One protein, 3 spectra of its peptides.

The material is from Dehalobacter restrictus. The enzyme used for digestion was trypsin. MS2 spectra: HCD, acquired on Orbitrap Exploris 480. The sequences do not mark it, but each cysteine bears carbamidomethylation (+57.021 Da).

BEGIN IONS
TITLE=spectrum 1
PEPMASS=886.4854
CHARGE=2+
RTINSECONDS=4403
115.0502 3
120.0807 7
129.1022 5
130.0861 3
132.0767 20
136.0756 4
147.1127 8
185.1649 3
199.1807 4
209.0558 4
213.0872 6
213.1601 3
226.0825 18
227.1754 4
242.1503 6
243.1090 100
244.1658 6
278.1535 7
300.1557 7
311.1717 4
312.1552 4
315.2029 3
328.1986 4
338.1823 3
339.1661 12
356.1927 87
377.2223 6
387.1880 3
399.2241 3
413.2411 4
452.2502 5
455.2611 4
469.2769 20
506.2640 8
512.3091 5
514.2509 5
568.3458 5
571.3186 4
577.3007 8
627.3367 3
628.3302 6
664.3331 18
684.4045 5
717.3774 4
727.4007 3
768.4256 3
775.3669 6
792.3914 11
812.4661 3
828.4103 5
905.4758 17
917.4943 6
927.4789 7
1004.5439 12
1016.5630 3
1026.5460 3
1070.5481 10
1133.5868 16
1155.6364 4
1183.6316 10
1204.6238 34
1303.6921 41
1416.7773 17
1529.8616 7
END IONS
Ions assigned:
243.1090  b2+
356.1927  b3+
1303.6921  y12+
1204.6238  y11+
469.2769  b4+
664.3331  y6+
226.0825  b2-NH3+
905.4758  y8+
1416.7773  y13+
1133.5868  y10+
339.1661  b3-NH3+
1004.5439  y9+
792.3914  y7+
147.1127  y1+
506.2640  y4+
577.3007  y5+
1529.8616  y14+
300.1557  VAE internal
278.1535  y2+
775.3669  y7-NH3+
242.1503  QL internal
377.2223  y3+
452.2502  b4-NH3+
129.1022  y1-H2O+
568.3458  b5+
328.1986  a3+
227.1754  LI internal
413.2411  IVAE internal
199.1807  LI-CO internal
387.1880  SAEV internal
130.0861  y1-NH3+
185.1649  IV-CO internal
338.1823  b3-H2O+
768.4256  b7+
399.2241  VAEV internal
213.1601  IV internal
Putative peptide: NQLIVAEVLQSAEVMK - 99%

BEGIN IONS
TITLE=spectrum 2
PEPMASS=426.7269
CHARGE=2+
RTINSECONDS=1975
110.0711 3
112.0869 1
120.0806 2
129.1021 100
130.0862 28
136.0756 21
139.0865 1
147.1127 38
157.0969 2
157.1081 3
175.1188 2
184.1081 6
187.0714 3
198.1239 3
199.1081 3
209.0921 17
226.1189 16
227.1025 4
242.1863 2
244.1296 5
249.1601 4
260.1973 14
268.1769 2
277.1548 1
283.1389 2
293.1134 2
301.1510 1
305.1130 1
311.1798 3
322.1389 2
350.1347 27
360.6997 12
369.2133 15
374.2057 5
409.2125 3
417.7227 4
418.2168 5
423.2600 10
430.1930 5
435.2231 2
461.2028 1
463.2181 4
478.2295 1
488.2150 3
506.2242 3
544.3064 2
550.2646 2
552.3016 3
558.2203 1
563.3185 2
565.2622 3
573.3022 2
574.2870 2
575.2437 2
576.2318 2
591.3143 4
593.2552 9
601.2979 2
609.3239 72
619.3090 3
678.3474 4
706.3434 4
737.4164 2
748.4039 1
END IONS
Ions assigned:
129.1021  y1-H2O+
609.3239  y5+
147.1127  y1+
130.0862  y1-NH3+
350.1347  GEY internal
136.0756  Y immonium
226.1189  b2-H2O+
369.2133  y6++
260.1973  y2+
360.6997  y6-NH3++
423.2600  y3+
593.2552  b5+
244.1296  b2+
418.2168  parent-NH3++
430.1930  b4+
678.3474  a6+
417.7227  parent-H2O++
463.2181  GEYL internal
227.1025  b2-NH3+
591.3143  y5-H2O+
249.1601  YL-CO internal
706.3434  b6+
565.2622  a5+
187.0714  GE internal
552.3016  y4+
575.2437  b5-H2O+
283.1389  b3-H2O+
576.2318  b5-NH3+
293.1134  EY internal
737.4164  y6+
242.1863  y2-H2O+
478.2295  KGEY internal
301.1510  b3+
277.1548  YL internal
Putative peptide: DKGEYLK - 99%

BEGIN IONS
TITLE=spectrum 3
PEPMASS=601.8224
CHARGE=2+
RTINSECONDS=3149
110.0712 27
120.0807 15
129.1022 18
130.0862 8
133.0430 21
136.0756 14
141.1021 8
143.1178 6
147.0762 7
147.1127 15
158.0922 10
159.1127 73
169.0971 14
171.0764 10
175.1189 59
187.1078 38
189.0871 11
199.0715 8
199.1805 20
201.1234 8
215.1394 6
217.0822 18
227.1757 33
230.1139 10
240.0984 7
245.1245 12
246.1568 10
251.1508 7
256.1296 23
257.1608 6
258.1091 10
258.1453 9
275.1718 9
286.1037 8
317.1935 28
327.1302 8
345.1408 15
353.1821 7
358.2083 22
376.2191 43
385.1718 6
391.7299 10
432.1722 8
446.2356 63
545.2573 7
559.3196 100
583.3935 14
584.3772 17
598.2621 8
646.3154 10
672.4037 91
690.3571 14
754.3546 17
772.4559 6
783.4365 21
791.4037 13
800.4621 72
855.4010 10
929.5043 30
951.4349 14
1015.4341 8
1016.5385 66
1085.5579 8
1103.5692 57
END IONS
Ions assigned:
559.3196  y5+
672.4037  y6+
159.1127  a2+
800.4621  y7+
1016.5385  y9+
446.2356  y4+
175.1189  y1+
1103.5692  y10+
187.1078  b2+
227.1757  LI internal
929.5043  y8+
317.1935  y3+
256.1296  b3-H2O+
783.4365  y7-NH3+
199.1805  LI-CO internal
217.0822  SE internal
345.1408  SEQ internal
169.0971  b2-H2O+
189.0871  SE-CO internal
391.7299  y7-H2O++
230.1139  EQ-CO internal
158.0922  y1-NH3+
246.1568  y2+
258.1091  EQ internal
327.1302  SEQ-H2O internal
199.0715  SE-H2O internal
1085.5579  y10-H2O+
432.1722  SSEQ internal
240.0984  EQ-H2O internal
385.1718  b4-H2O+
Putative peptide: VSSEQLIEAAR - 99%

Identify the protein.
Methionine synthase (metH, A0A857DLU9).

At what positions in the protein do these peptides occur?
NQLIVAEVLQSAEVMK (683-698), VSSEQLIEAAR (754-764), DKGEYLK (1077-1083).

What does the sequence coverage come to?
The sequence coverage is 34 of 1176 residues, equal to 3%.